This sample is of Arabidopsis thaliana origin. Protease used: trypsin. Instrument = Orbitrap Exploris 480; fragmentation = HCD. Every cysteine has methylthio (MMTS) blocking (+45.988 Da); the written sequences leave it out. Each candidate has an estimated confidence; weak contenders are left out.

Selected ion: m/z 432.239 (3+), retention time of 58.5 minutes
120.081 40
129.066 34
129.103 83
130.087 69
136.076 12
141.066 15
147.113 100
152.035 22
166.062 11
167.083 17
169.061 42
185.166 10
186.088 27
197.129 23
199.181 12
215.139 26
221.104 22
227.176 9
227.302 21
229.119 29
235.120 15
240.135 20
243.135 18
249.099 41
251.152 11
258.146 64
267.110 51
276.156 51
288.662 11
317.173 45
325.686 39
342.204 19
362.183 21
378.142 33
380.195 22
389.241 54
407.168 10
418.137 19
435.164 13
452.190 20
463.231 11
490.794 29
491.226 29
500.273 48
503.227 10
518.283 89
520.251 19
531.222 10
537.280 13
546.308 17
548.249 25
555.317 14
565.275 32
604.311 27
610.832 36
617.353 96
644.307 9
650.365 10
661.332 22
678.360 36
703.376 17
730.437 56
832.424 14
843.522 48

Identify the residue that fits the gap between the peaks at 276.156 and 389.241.
Peak-to-peak difference 113.085; matches leucine or isoleucine (L/I), residue mass 113.084.

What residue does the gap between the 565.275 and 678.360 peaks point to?
The peaks are 113.085 apart, matching leucine or isoleucine (L/I) with residue mass 113.084.

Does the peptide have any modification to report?
No, none to report.

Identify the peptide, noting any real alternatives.
GQEHLLVELEK, 99%

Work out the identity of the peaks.
147.113 y_1+, 276.156 y_2+, 389.241 y_3+, 518.283 y_4+, 617.353 y_5+, 730.437 y_6+, 843.522 y_7+, 490.794 y_8++, 555.317 y_9++, 186.088 b_2+, 452.190 b_4+, 565.275 b_5+, 678.360 b_6+, 129.103 y_1-H2O+, 130.087 y_1-NH3+, 258.146 y_2-H2O+, 500.273 y_4-H2O+, 546.308 y_9-H2O++, 610.832 y_10-NH3++, 169.061 b_2-NH3+, 435.164 b_4-NH3+, 548.249 b_5-NH3+, 661.332 b_6-NH3+, 537.280 a_5+, 650.365 a_6+, 199.181 internal LL-CO, 215.139 internal EL-CO, 227.176 internal LL, 229.119 internal VE, 243.135 internal EL, 249.099 internal EH-H2O, 251.152 internal HL, 267.110 internal EH, 342.204 internal LVE, 362.183 internal EHL-H2O, 380.195 internal EHL

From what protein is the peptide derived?
Protein EARLY-RESPONSIVE TO DEHYDRATION 7, chloroplastic (ERD7, O48832), residues 176 to 186 (not unique: other genes encoding it, 1).

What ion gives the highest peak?
It is y_1+ at m/z 147.113: the last residue (K), charge 1+.

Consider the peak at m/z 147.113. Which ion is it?
The ion at m/z 147.113 is y_1+, corresponding to the last residue (K), charge 1+.